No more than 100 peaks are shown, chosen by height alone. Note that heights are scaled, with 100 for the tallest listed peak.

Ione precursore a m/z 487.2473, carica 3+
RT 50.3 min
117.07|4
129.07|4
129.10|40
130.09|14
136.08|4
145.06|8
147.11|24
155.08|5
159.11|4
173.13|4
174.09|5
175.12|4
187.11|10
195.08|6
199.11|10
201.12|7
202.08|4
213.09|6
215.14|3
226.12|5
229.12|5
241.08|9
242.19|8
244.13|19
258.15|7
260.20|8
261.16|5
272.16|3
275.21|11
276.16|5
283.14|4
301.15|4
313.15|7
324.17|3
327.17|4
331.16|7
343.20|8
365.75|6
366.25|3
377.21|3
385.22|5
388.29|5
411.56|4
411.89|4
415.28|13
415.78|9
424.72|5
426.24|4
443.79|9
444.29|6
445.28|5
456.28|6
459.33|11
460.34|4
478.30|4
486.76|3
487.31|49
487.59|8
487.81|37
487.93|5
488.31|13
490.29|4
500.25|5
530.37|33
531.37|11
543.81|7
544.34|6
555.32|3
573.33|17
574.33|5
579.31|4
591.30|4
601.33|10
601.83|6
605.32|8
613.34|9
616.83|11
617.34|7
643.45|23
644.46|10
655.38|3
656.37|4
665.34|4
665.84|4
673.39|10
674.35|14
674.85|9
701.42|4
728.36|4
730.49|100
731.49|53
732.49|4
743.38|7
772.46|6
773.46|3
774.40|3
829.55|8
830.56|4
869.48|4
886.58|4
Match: EEDSANLKPSELK (confidence 90%)
Calculated mass: 1458.7202 Da
Bond coverage: 6 of 12
Source protein: CD2-associated protein (CD2AP, Q9Y5K6)
Protein positions: 524-536
Organism: Homo sapiens
Observed mass: 1458.720 Da
Residues the ladder does not order: S4-L7, P9-E11
Ion assignments:
129.10 → y1-H2O
147.11 → y1
573.33 → y5
130.09 → y1-NH3
601.33 → y11++
241.08 → b2-H2O
242.19 → y2-H2O
260.20 → y2
543.81 → y10++
601.83 → y11++ 13C
574.33 → y5 13C
701.42 → y6
555.32 → y5-H2O
Probably mixed in: SGVSLAALKK/2 at m/z 487.31, with b2 145.06, b3 244.13, y2 275.21, b4 331.16, y3 388.29, y4 459.33, y5 530.37, y6 643.45, y7 730.49, y8 829.55, y9 886.58

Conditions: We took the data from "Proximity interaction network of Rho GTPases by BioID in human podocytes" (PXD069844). This one is from Homo sapiens. Sample details: material: immortalized podocytes, streptavidin pulldown; treatment: BioID bait Rac1; genotype: nucleotide-free mutant. Peptides were generated by digestion with trypsin. Instrument used: Orbitrap Fusion.